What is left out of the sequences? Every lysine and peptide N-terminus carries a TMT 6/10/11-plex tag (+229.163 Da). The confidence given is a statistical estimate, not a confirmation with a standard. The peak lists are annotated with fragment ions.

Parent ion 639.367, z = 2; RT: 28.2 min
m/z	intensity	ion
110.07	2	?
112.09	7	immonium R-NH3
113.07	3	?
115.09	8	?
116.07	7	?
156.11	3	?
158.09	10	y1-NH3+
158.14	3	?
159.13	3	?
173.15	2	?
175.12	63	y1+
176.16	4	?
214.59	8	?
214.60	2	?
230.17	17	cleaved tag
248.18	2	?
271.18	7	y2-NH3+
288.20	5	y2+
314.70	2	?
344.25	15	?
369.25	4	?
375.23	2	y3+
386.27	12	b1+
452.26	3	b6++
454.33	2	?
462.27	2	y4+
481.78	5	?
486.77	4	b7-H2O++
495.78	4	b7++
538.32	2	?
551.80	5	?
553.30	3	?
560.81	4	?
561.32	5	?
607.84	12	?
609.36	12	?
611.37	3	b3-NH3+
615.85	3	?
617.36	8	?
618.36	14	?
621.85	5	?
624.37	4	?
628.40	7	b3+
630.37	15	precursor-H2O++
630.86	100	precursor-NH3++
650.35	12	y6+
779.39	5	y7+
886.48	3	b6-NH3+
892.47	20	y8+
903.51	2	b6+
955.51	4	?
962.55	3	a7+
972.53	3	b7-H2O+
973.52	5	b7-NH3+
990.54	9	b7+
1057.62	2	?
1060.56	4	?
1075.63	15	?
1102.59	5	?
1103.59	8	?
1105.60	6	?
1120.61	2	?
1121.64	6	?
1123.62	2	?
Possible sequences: {"RIESTSSLR": "99%"}
Calculated mass: 1276.7302 Da
Cleavages seen: 7 of 8
Protein: Titin (TTN, A0A5F5PKC5)
Measured neutral mass: 1276.719 Da
Order taken from the database: S4-T5

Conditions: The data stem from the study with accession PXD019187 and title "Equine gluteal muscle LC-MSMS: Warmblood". This sample is of Equus caballus origin. Recorded for this sample: strain: Warmblood; material: gluteus medius muscle; mixed groups: myofibrillar myopathy and control horses in one TMT10 set; extract: RIPA buffer protein extract, tryptic peptides. The protein sample was treated with trypsin for digestion. MS used: Q Exactive HF.